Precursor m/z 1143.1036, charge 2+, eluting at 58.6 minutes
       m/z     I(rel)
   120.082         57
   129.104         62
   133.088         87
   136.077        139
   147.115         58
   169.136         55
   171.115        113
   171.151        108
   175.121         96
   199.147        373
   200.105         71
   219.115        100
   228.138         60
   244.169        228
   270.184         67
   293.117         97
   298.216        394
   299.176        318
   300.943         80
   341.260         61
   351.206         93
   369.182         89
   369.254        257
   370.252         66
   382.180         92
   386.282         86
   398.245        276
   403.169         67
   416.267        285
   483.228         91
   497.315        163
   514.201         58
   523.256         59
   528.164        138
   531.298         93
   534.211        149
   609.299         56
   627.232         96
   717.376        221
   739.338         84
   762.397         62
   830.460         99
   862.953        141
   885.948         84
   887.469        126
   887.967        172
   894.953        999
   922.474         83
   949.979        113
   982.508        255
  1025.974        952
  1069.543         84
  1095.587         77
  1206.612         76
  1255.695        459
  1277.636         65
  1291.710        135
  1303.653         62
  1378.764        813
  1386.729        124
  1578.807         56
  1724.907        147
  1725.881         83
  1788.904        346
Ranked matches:
1) VVVAQPGTM[Oxidation]MPSGALIWDGALR - low, 50%
2) VVVAQPGTM[Oxidation]MPSGALIWDGAIR - low, 50%
Mass alone cannot separate the I and L versions.
Measured neutral mass: 2284.193 Da
Fragment assignments, taking the likeliest candidate: y1 175.121; y4 416.267; y5 531.298; y6 717.376; y7 830.460; y12 1255.695; y13 1386.729; y17 1788.904; y17^2+ 894.953; b2 199.147; b3 298.216; b4 369.254; b5 497.315; y17-CH4SO 1724.907; y17-CH4SO^2+ 862.953; y17-H2O^2+ 885.948; y18-H2O^2+ 949.979; a2 171.151; a4 341.260; int VVA 270.184; int VAQ 299.176; int VVAQ 398.245; int PGTM[Oxidation] 403.169; int PGTM[Oxidation]M 534.211

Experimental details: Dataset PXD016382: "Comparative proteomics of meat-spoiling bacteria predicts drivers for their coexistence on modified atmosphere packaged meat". Sample conditions: material: bacterial cells; medium: meat simulation medium; time: exponential growth phase. Proteolysis: trypsin. Instrument and fragmentation method: Q Exactive HF-X, HCD.